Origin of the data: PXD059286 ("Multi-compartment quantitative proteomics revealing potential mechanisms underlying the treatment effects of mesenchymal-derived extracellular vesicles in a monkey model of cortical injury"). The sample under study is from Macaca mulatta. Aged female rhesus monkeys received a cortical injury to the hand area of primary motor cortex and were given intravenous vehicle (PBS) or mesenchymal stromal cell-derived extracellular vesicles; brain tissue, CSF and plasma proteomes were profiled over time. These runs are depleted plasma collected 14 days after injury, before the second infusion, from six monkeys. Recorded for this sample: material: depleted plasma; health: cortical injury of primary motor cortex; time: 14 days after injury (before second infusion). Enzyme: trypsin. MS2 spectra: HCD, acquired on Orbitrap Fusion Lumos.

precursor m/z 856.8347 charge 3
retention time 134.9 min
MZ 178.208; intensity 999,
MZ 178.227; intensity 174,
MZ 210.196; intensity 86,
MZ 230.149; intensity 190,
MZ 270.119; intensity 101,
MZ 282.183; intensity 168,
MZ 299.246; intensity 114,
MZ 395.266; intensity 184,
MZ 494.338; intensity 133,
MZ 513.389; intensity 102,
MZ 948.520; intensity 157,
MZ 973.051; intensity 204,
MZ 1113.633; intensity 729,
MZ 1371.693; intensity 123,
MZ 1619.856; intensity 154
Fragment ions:
m/z 948.520: y8
m/z 1619.856: y14
m/z 973.051: y17++ +LVL
m/z 1113.633: y20++ +PAL
m/z 282.183: int PAL
m/z 395.266: int PALL
ID: ITKPALLVLNQETAKVIQSAFQR
Confidence: 0.60
Other possibilities: none found
Neutral mass: 2567.482 Da